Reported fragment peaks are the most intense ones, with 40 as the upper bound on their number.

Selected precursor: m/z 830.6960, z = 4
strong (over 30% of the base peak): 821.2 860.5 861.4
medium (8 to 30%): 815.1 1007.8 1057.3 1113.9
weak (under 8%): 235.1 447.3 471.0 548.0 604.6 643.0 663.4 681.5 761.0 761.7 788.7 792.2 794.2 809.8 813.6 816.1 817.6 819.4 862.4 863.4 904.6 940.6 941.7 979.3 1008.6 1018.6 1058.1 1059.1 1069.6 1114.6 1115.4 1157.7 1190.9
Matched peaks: 940.6 (y8), 1069.6 (y9), 643.0 (y11^2+), 1007.8 (y18^2+), 1057.3 (y19^2+), 1113.9 (y20^2+), 821.2 (y22^3+), 860.5 (b8), 548.0 (b10^2+), 904.6 (b17^2+), 1018.6 (b19^2+), 1190.9 (b22^2+), 794.2 (b22^3+), 815.1 (y22-18^3+ or y22-17^3+), 861.4 (b8 13C), 941.7 (y8 13C)
Hits:
1. YGVRPATDPHIVGSLDELDSQELPENLKVK - very likely
Molecular formula: C146H235N39O49
Calculated monoisotopic mass: 3318.7096 Da
Precursor mass error: +13.6 ppm
Matched intensity: 79%
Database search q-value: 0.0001

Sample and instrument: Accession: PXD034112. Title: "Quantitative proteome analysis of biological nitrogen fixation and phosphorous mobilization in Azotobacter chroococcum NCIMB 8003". Digestion of the proteins employed trypsin. Instrument: Orbitrap Fusion; fragmentation: CID. The fragment scans are low resolution (about ±0.5 m/z).